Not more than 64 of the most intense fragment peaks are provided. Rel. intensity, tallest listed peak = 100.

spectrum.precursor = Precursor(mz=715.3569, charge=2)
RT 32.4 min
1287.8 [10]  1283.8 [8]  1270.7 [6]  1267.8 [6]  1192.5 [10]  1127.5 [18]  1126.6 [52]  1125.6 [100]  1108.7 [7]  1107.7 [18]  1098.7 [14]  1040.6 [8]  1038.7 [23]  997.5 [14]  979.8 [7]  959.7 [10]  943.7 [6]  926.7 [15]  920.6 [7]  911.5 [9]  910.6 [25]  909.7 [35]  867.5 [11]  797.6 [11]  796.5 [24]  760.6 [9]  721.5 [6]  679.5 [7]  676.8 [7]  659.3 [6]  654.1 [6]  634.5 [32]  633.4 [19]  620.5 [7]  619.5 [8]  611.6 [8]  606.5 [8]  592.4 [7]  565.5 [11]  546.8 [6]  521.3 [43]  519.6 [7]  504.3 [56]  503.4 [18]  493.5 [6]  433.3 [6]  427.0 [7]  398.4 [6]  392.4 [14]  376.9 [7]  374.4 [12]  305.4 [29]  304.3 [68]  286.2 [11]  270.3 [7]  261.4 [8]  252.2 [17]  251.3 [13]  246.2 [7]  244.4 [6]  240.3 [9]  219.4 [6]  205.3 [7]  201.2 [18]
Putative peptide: (+304.21)-SELYEAEER, probability 99%
Mods: an iTRAQ 8-plex tag on the N-terminus
Intensity explained: 44%
Precursor neutral mass: 1428.699 Da
Residues whose order the peaks leave open: E8-R9
Peak labels:
1287.8 [10][n/a]  1283.8 [8][n/a]  1270.7 [6][n/a]  1267.8 [6][n/a]  1192.5 [10][n/a]  1127.5 [18][n/a]  1126.6 [52][n/a]  1125.6 [100][n/a]  1108.7 [7][n/a]  1107.7 [18][n/a]  1098.7 [14][a7+]  1040.6 [8][n/a]  1038.7 [23][y8+]  997.5 [14][b6+]  979.8 [7][n/a]  959.7 [10][n/a]  943.7 [6][n/a]  926.7 [15][b5+]  920.6 [7][n/a]  911.5 [9][n/a]  910.6 [25][y7+ isotope]  909.7 [35][y7+]  867.5 [11][n/a]  797.6 [11][n/a]  796.5 [24][y6+]  760.6 [9][n/a]  721.5 [6][n/a]  679.5 [7][n/a]  676.8 [7][n/a]  659.3 [6][n/a]  654.1 [6][n/a]  634.5 [32][b3+]  633.4 [19][y5+]  620.5 [7][n/a]  619.5 [8][n/a]  611.6 [8][n/a]  606.5 [8][a3+]  592.4 [7][n/a]  565.5 [11][n/a]  546.8 [6][n/a]  521.3 [43][b2+]  519.6 [7][n/a]  504.3 [56][y4+]  503.4 [18][b2-H2O+]  493.5 [6][a2+]  433.3 [6][y3+]  427.0 [7][n/a]  398.4 [6][n/a]  392.4 [14][b1+]  376.9 [7][n/a]  374.4 [12][n/a]  305.4 [29][n/a]  304.3 [68][y2+]  286.2 [11][y2-H2O+]  270.3 [7][n/a]  261.4 [8][n/a]  252.2 [17][n/a]  251.3 [13][n/a]  246.2 [7][n/a]  244.4 [6][n/a]  240.3 [9][n/a]  219.4 [6][n/a]  205.3 [7][n/a]  201.2 [18][n/a]

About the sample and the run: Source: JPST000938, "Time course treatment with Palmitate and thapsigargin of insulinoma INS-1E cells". Sample: Rattus rattus. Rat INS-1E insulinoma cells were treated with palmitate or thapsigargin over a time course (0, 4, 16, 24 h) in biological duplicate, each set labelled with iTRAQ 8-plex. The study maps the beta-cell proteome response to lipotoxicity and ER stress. Recorded for this sample: material: INS-1E insulinoma cells; strain: INS-1E. enzyme=trypsin. The peptide ions were fragmented by CID; the mass spectrometer was LTQ Orbitrap Velos. Fragment masses are of low resolution, good to about 0.5 m/z.